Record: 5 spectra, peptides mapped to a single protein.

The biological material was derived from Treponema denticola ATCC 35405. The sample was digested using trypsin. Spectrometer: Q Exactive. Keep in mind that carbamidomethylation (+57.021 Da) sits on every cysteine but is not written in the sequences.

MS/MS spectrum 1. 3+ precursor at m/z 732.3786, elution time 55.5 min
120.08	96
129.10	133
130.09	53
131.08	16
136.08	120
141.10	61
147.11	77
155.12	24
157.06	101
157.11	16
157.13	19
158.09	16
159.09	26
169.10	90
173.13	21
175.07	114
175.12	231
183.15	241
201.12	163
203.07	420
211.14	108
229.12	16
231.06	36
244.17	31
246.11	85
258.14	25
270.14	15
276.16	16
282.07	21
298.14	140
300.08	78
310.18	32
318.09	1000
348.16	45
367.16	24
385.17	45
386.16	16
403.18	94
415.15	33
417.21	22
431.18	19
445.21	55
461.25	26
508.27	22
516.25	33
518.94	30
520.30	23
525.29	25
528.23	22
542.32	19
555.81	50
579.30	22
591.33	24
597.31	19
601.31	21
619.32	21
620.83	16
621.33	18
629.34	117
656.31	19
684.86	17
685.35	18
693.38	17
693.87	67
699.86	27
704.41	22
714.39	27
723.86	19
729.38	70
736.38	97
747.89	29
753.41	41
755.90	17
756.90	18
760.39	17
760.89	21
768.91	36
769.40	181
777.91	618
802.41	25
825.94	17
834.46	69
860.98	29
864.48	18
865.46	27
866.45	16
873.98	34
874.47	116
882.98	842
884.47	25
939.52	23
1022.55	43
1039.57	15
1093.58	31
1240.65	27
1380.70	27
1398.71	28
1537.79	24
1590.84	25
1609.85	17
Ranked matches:
* SDDIPLPAEFAGTKPNPNRR, 99%
Matched peaks: imm(F) = 120.08, internal PA-CO = 141.10, y1-H2O = 157.11, y1-NH3 = 158.09, internal PA = 169.10, a2 = 175.07, y1 = 175.12, internal IP-CO = 183.15, internal DI-CO = 201.12, b2 = 203.07, internal IP = 211.14, internal DI = 229.12, internal DD = 231.06, internal PAE = 298.14, b3-H2O = 300.08, b3 = 318.09, a4 = 403.18, b4 = 431.18, internal PAEF = 445.21, internal PLPAE = 508.27, internal PAEFA = 516.25, y9++ = 520.30, y4-NH3 = 525.29, b5 = 528.23, y4 = 542.32, y10++ = 555.81, internal PNPNR = 579.30, y11-NH3++ = 620.83, y11-NH3++ isotope = 621.33, y11++ = 629.34, y12-H2O++ = 684.86, y12-NH3++ = 685.35, y12++ = 693.87, y13++ = 729.38, y6-NH3 = 736.38, y6 = 753.41, y14-H2O++ = 768.91, y14-NH3++ = 769.40, y14++ = 777.91, y15-NH3++ = 825.94, y15++ = 834.46, y7-NH3 = 864.48, y16-H2O++ = 873.98, y16-NH3++ = 874.47, y16++ = 882.98, y17++ = 939.52, y9-NH3 = 1022.55, y9 = 1039.57, y10-NH3 = 1093.58, y11-NH3 = 1240.65, y14-NH3 = 1537.79

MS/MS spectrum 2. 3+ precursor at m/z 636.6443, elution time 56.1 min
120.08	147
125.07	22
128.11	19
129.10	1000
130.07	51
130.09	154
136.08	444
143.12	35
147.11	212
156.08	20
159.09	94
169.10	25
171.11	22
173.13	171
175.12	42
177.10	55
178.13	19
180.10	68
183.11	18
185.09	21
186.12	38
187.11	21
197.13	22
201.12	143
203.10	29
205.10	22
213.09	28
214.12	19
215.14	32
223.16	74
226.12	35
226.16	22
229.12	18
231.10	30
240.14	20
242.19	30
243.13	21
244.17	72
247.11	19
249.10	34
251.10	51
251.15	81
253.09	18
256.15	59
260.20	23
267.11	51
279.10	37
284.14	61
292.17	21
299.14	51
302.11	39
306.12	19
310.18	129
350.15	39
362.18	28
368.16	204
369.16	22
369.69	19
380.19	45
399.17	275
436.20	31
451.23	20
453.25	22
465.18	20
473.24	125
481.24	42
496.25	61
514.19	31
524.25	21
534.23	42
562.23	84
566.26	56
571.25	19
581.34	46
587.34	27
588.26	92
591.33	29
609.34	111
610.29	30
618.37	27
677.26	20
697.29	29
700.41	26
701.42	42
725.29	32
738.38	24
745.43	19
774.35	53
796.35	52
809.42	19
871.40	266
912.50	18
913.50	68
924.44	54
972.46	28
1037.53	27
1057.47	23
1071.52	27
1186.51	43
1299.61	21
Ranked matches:
* IKTEHIEADPWDYYK, 99%
Matched peaks: y1-H2O = 129.10, y1-NH3 = 130.09, imm(Y) = 136.08, y1 = 147.11, imm(W) = 159.09, b2 = 242.19, y2-H2O = 292.17, y2 = 310.18, internal TEH-H2O = 350.15, internal EHI-H2O = 362.18, internal TEH = 368.16, internal EHI = 380.19, internal DPW = 399.17, y6++ = 436.20, internal HIEA = 451.23, b8-NH3++ = 453.25, internal WDY = 465.18, y3 = 473.24, internal TEHI = 481.24, internal KTEH = 496.25, internal DPWD = 514.19, internal PWDY = 562.23, a5 = 581.34, y4 = 588.26, b5-H2O = 591.33, b5 = 609.34, internal PWDYY = 725.29, y5 = 774.35, y6 = 871.40, b9 = 1037.53, y8 = 1057.47, y9 = 1186.51

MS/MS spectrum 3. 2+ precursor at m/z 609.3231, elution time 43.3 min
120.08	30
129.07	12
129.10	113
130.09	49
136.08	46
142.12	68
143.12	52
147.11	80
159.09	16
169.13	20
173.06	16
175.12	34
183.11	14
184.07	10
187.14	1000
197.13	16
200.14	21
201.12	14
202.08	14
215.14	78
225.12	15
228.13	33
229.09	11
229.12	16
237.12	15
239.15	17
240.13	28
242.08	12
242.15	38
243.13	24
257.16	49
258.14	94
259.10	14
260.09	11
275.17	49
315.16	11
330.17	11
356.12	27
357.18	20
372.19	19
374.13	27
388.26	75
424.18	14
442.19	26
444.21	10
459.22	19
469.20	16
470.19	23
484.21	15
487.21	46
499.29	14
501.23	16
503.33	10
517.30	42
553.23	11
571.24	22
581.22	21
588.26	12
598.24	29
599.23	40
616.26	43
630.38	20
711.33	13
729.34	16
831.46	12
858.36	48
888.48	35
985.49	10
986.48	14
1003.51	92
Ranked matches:
* TIDGSNLEIQK, 99%
Matched peaks: y1-H2O = 129.10, y1-NH3 = 130.09, y1 = 147.11, internal DG = 173.06, internal SN-H2O = 184.07, a2 = 187.14, b2-H2O = 197.13, internal NL-CO = 200.14, internal ID-CO = 201.12, internal SN = 202.08, b2 = 215.14, internal LE-H2O = 225.12, internal NL = 228.13, internal ID = 229.12, internal DGS-H2O = 242.08, internal IQ = 242.15, internal LE = 243.13, y2-H2O = 257.16, y2-NH3 = 258.14, internal GSN = 259.10, internal DGS = 260.09, y2 = 275.17, internal SNL = 315.16, b3 = 330.17, internal NLE = 357.18, internal GSNL = 372.19, internal DGSN = 374.13, y3 = 388.26, internal SNLE = 444.21, y4-H2O = 499.29, y4 = 517.30, b6-NH3 = 571.24, b6 = 588.26, y5 = 630.38, y7 = 831.46, y8 = 888.48, y9-H2O = 985.49, y9-NH3 = 986.48, y9 = 1003.51

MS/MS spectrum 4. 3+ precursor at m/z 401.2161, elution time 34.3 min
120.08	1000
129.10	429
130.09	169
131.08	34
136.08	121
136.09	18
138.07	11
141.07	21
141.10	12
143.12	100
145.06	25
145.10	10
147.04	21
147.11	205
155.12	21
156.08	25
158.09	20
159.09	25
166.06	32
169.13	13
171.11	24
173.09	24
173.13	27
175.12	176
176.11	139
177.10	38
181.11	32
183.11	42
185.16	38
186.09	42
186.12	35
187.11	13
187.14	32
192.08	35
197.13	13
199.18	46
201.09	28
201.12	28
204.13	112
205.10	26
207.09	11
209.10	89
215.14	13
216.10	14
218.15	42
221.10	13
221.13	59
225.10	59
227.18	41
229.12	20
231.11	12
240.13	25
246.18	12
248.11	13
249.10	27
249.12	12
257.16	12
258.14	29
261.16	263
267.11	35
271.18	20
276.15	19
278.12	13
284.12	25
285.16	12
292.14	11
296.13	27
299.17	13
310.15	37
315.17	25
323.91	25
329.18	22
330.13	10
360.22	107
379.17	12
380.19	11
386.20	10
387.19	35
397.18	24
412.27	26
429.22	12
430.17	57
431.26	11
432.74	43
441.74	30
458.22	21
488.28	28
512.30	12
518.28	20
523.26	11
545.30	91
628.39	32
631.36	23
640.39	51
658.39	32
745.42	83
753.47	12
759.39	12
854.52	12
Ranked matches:
* FTAHSLGGAVGGK, 99%
Matched peaks: imm(F) = 120.08, y1-H2O = 129.10, y1-NH3 = 130.09, y3++ = 131.08, internal LG-CO = 143.12, internal TA-CO = 145.10, y1 = 147.11, internal LG = 171.11, internal TA = 173.09, internal SL-CO = 173.13, internal AH-CO = 181.11, internal SL-H2O = 183.11, internal GGA = 186.09, y2-H2O = 186.12, y2-NH3 = 187.11, internal SL = 201.12, y2 = 204.13, internal HS-H2O = 207.09, internal AH = 209.10, a2 = 221.13, internal HS = 225.10, b4++ = 229.12, b2-H2O = 231.11, internal SLG-H2O = 240.13, b2 = 249.12, internal SLG = 258.14, y3 = 261.16, internal AHS-H2O = 278.12, internal GGAV = 285.16, internal TAH-H2O = 292.14, internal AHS = 296.13, internal LGGA = 299.17, internal TAH = 310.15, y4 = 360.22, internal TAHS = 397.18, y5 = 431.26, y10-H2O++ = 432.74, y10++ = 441.74, y6 = 488.28, y7 = 545.30, y8 = 658.39, y9 = 745.42

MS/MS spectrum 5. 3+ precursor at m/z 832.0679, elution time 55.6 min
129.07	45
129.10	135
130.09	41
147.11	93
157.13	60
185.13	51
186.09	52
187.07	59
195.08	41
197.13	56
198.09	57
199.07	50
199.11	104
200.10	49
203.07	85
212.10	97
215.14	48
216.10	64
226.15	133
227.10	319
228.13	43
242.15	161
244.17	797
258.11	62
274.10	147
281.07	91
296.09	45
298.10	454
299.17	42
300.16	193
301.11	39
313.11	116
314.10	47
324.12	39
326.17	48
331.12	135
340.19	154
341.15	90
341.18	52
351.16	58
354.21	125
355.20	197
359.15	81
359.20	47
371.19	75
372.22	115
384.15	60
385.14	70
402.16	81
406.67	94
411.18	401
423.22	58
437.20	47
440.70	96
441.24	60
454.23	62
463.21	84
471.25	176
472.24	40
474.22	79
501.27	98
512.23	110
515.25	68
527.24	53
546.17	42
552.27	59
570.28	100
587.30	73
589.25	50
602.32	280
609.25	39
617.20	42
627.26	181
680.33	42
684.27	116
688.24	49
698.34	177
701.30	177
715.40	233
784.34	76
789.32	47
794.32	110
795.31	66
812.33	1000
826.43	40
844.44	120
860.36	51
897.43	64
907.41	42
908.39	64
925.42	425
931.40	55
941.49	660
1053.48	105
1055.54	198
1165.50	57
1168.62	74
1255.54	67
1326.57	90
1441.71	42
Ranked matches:
* CHITDGQIQSDALNPEITEQPK, 99%
Matched peaks: y1-H2O = 129.10, y1-NH3 = 130.09, y1 = 147.11, internal AL-CO = 157.13, internal AL = 185.13, internal GQ = 186.09, internal IT-H2O = 197.13, internal QS-H2O = 198.09, internal PE-CO = 199.11, internal SD = 203.07, internal NP = 212.10, internal IT = 215.14, internal QS = 216.10, y2-H2O = 226.15, internal PE = 227.10, internal LN = 228.13, internal QI = 242.15, y2 = 244.17, internal EQ = 258.11, internal TDG = 274.10, b2 = 298.10, internal GQI = 299.17, internal DGQ = 301.11, internal QSD-H2O = 313.11, internal QSD = 331.12, internal PEI = 340.19, internal NPE = 341.15, y3-H2O = 354.21, y3-NH3 = 355.20, internal TEQ = 359.15, y3 = 372.22, internal TDGQ = 402.16, b7++ = 406.67, b3 = 411.18, internal LNPE = 454.23, b8++ = 463.21, y8++ = 471.25, internal ITEQ = 472.24, y4 = 501.27, b4 = 512.23, b9++ = 527.24, internal PEITE = 570.28, y5 = 602.32, b5-H2O = 609.25, b5 = 627.26, b6 = 684.27, internal PEITEQ = 698.34, y6 = 715.40, a7 = 784.34, b7-H2O = 794.32, b7-NH3 = 795.31, b7 = 812.33, y7-H2O = 826.43, y7 = 844.44, a8 = 897.43, b8-H2O = 907.41, b8-NH3 = 908.39, b8 = 925.42, y8 = 941.49, b9 = 1053.48, y9 = 1055.54, y10 = 1168.62, b11 = 1255.54, b12 = 1326.57, y13 = 1441.71
Further peaks fit a co-eluting peptide: ADIAQSFAAAEDDDPK/2 at m/z 832.38, with b2 = 187.07, b3 = 300.16, b4 = 371.19, y4 = 474.22, y5 = 589.25, y7 = 789.32, y8 = 860.36, y9 = 931.40, y11 = 1165.50

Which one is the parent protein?
Conserved domain protein (TDE_2566, Q73JZ9).

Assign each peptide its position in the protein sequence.
TIDGSNLEIQK (123-133), IKTEHIEADPWDYYK (165-179), FTAHSLGGAVGGK (277-289), CHITDGQIQSDALNPEITEQPK (516-537), SDDIPLPAEFAGTKPNPNRR (881-900).

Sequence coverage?
9% (81 of 951 residues).